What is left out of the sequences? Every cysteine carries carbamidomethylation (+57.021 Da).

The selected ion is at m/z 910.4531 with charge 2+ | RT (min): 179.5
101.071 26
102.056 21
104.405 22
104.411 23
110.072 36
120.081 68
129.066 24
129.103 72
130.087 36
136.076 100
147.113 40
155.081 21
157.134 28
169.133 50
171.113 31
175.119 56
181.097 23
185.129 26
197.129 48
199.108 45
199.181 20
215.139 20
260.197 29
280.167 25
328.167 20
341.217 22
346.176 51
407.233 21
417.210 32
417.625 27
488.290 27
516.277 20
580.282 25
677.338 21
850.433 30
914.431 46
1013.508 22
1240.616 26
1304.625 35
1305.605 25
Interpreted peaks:
  101.071 imm(Q)
  102.056 imm(E)
  120.081 imm(F)
  129.103 y1-H2O
  130.087 y1-NH3
  136.076 imm(Y)
  147.113 y1
  169.133 a2
  171.113 internal PT-CO
  181.097 internal PT-H2O
  197.129 b2
  199.108 internal PT
  260.197 y2
  280.167 b3-H2O
  328.167 internal PTF-H2O
  346.176 internal PTF
  407.233 y3
  488.290 a5
  516.277 b5
  850.433 y8-CH4SO
  914.431 y8
  1013.508 y9
  1240.616 y11-CH4SO
  1304.625 y11
Best candidate: VPTFAYQVSGEYAM[+15.9949]IK
ID confidence: 0.90
Other candidates: none close
Mods: oxidation on M14; Chemical formula: C84H126N18O25S; Calculated mass: 1818.8862 Da; Precursor mass error: +3.0 ppm; Bond coverage: 7 of 15; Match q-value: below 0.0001; Protein: Delta-aminolevulinic acid dehydratase (hemB, A0ABR4RIH1); Organism: Bordetella bronchiseptica; Precursor neutral mass: 1818.892 Da; Order not fixed by the main ion series: V1-P2, T3-A5, Y6-Q7, S9-A13

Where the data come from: The sample was taken from Bordetella bronchiseptica. The sample: material: cells; medium: Stainer-Scholte medium. enzyme=trypsin. Which instrument? Q Exactive.